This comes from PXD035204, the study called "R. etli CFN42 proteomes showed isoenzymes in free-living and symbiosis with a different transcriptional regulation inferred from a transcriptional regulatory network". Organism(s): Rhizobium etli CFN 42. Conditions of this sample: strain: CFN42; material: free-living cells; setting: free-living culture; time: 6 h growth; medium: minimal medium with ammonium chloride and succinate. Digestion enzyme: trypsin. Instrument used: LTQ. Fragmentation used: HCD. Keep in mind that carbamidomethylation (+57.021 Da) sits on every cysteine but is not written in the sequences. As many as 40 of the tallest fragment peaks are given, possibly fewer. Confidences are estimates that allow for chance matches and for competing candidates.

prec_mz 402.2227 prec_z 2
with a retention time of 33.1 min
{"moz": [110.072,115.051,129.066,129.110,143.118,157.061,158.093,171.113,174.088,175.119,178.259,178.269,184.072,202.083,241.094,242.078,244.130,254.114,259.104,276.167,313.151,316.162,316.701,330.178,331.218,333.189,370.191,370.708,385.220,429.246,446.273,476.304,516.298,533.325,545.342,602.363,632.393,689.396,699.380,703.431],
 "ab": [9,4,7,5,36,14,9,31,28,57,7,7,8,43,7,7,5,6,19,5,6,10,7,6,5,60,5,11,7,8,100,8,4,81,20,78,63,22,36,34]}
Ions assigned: 175.119 y1+ | 276.167 y2+ | 333.189 y3+ | 446.273 y4+ | 545.342 y5+ | 602.363 y6+ | 689.396 y7+ | 202.083 b2+ | 259.104 b3+ | 158.093 y1-NH3+ | 316.162 y3-NH3+ | 429.246 y4-NH3+ | 184.072 b2-H2O+ | 241.094 b3-H2O+ | 242.078 b3-NH3+ | 174.088 a2+ | 143.118 int(IG-CO) | 171.113 int(IG) | 244.130 int(SGV)
Match: NSGVIGTR [0.99]
PTMs: none
Calculated mass: 802.4297 Da
Explained intensity: 63%
Species: Rhizobium etli
Neutral mass: 802.431 Da
Residues the ladder does not order: none